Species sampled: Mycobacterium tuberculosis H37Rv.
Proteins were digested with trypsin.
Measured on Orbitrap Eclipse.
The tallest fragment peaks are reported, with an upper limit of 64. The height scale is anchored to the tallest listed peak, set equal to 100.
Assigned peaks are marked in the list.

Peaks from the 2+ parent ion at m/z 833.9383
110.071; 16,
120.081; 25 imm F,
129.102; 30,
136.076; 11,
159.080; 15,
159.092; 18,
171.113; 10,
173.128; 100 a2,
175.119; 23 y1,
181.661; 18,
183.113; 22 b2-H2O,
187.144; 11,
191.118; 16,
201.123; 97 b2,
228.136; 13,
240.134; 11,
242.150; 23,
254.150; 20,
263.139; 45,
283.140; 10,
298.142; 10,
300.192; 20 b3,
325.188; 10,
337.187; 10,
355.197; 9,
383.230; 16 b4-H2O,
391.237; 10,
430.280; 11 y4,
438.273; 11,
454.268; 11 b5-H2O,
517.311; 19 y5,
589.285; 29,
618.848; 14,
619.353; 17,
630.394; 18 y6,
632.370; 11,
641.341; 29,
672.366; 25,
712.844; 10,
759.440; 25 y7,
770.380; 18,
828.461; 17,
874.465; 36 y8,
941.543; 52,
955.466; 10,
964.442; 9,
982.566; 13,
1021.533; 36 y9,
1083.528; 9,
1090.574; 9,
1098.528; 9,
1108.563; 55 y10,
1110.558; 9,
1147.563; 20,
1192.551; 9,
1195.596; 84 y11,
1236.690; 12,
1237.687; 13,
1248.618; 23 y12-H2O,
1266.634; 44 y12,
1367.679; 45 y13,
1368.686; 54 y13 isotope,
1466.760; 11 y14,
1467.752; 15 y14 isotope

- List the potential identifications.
  * TVVTASSFDELSAALR (prob. 99%)

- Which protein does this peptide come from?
  Mycolipanoate synthase (msl3, A0A089QRB9), residues 502 to 517.

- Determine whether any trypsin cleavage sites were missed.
  None were missed.

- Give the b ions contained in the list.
  b2 and b3.

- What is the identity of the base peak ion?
  m/z 173.128 corresponds to a2, i.e. the first 2 residues (TV), charge 1+, minus CO.